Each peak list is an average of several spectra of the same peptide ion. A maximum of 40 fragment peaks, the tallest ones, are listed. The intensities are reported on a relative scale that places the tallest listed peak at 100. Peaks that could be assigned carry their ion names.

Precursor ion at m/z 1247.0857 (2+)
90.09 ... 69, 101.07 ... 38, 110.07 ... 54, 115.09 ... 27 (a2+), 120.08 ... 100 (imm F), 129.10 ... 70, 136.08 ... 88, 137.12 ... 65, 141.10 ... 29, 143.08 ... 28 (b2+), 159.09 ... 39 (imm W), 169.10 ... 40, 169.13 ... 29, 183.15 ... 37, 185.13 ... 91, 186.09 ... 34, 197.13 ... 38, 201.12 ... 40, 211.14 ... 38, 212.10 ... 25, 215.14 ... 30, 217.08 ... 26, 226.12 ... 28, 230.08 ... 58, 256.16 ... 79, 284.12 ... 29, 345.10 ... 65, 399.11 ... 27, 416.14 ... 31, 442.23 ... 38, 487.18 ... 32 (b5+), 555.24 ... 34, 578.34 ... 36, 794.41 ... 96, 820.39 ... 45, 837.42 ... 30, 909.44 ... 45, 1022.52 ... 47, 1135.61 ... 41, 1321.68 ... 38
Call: AANDDLLNS[Carbamyl]FWLLDSEK[Carbamyl]GEAR[Carbamyl], probability 0.60

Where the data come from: Taxonomy: Escherichia coli. Precursors were fragmented using HCD.